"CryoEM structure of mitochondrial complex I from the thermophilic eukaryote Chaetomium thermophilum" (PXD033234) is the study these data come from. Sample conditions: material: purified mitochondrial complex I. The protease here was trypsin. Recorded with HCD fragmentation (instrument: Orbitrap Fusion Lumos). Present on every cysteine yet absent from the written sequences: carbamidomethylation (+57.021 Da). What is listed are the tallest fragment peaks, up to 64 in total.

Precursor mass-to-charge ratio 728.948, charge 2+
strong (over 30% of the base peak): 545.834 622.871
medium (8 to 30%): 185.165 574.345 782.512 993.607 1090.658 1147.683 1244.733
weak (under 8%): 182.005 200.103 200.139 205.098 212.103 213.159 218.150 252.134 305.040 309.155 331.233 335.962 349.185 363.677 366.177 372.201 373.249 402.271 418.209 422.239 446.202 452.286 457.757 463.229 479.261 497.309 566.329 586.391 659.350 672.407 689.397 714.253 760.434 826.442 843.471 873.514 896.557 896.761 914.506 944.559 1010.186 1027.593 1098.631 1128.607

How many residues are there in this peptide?
A total of 15 residues.

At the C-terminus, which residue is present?
It is lysine (K).

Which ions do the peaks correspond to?
218.150 y2, 331.233 y3, 402.271 y4, 586.391 y6, 782.512 y8, 896.557 y9, 993.607 y10, 497.309 y10^2+, 1090.658 y11, 545.834 y11^2+, 1147.683 y12, 574.345 y12^2+, 1244.733 y13, 622.871 y13^2+, 672.407 y14^2+, 213.159 b2, 200.139 y2-18, 185.165 a2, 212.103 internal PN, 252.134 internal PGP, 309.155 internal PPN, 349.185 internal PGPP, 366.177 internal GPPN, 452.286 internal PVAIA, 463.229 internal PGPPN, 479.261 internal PNPVA

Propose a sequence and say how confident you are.
- IVPGPPNPVAIALAK	99%